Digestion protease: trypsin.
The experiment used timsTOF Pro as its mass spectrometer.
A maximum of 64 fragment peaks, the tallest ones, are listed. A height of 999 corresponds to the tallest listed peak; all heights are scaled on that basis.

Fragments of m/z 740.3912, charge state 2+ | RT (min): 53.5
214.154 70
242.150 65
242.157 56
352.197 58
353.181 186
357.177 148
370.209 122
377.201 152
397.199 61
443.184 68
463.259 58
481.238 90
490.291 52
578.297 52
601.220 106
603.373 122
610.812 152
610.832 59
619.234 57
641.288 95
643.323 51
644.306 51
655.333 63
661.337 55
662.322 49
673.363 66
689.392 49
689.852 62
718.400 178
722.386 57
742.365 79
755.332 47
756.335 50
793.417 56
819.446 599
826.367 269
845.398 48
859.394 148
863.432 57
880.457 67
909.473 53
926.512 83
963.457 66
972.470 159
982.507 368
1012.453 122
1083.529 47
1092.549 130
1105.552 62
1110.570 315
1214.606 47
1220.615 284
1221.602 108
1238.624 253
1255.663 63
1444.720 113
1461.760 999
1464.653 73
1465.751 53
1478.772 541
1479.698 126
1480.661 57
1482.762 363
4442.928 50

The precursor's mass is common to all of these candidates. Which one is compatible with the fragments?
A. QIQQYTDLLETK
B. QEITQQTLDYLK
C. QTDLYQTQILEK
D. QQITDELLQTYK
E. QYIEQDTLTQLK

A, that is, QIQQYTDLLETK.

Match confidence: 0.99
Peaks accounted for:
214.154,a_2
242.150,b_2
352.197,b_3-H2O
353.181,b_3-NH3
370.209,b_3
377.201,y_3
481.238,b_4-NH3
490.291,y_4
603.373,y_5
610.812,y_10-H2O^2
643.323,b_5-H2O
644.306,b_5-NH3
661.337,b_5
718.400,y_6
819.446,y_7
859.394,b_7-H2O
972.470,b_8-H2O
982.507,y_8
1092.549,y_9-H2O
1110.570,y_9
1214.606,b_10-H2O
1220.615,y_10-H2O
1221.602,y_10-NH3
1238.624,y_10
Further peaks fit a co-eluting peptide: IDQLWANYTDSR/2 at m/z 741.36, with b_3 357.177, y_5 641.288, y_6 755.332, y_7 826.367, y_8 1012.453